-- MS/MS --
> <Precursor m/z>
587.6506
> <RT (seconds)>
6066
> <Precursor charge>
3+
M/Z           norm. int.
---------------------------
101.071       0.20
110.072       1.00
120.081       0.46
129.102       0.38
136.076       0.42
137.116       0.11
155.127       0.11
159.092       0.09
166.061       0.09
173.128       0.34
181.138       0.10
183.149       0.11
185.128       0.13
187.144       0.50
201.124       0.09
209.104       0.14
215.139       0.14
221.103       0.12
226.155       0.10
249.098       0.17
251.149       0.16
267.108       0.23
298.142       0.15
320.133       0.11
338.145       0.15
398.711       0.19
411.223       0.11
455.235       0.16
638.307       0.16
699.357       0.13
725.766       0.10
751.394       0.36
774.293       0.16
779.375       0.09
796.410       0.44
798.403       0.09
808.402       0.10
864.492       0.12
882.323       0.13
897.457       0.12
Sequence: DPKPEAILTPLMHNGK
Reliability: probable
PTMs: none
Matched intensity: 39%
Bond coverage: 6 of 15
Protein: Semaphorin-6A (SEMA6A, Q9H2E6)
Residues: 716-731
Taxon: Homo sapiens
Assigned peaks:
m/z 455.24: y4
m/z 699.36: y6
m/z 796.41: y7
m/z 398.71: y7++
m/z 897.46: y8
m/z 638.31: b6
m/z 751.39: b7
m/z 129.10: y1-H2O
m/z 779.38: y7-NH3
m/z 411.22: internal-PEAI
m/z 110.07: immonium H

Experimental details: The sample derives from Homo sapiens. Digested with trypsin. The technique used to fragment the peptides was HCD.